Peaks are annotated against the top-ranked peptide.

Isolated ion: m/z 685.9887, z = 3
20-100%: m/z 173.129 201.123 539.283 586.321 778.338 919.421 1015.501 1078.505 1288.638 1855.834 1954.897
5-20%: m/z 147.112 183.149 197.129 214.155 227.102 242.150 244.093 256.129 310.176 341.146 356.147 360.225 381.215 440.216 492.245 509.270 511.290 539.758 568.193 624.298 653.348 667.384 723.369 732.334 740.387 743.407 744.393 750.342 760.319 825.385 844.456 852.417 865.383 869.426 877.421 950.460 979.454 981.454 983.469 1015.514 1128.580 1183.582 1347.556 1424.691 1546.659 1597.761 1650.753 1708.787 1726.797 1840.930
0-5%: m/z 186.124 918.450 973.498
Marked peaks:
  173.129 a2
  1855.834 y15
  1078.505 y9
  919.421 y15-H2O^2+
  1954.897 y16
  201.123 b2
  1288.638 y11
  310.176 y2
  509.270 y4
  852.417 y7
  147.112 y1
  539.758 y9^2+
  624.298 y5
  1726.797 y14
  227.102 internal PE
  1708.787 y14-H2O
  981.454 y8
  492.245 y4-NH3
  1597.761 y13
  723.369 y6
  244.093 internal DQ
  865.383 b7
  381.215 y3
  356.147 internal PEE
Interpretation: TVEEDH(cam)PIPEEVDQAYK [long shot] or TVEE(cam)DHPIPEEVDQAYK [long shot] or TVEED(cam)HPIPEEVDQAYK [long shot] or TVE(cam)EDHPIPEEVDQAYK [long shot]
Measured neutral mass: 2054.944 Da

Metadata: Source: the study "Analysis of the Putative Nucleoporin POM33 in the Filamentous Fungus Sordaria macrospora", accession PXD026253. The analysed material came from Sordaria macrospora. Recorded for this sample: material: mycelium; medium: biomalt maize medium (BMM), liquid; time: 3 days growth; extract: anti-TagRFP-T pulldown, in-gel tryptic digest. Proteolytic enzyme: trypsin. Which instrument? Q Exactive HF. These are deconvoluted peaks, so an ion of higher charge, the precursor included, can appear at its 1+ m/z.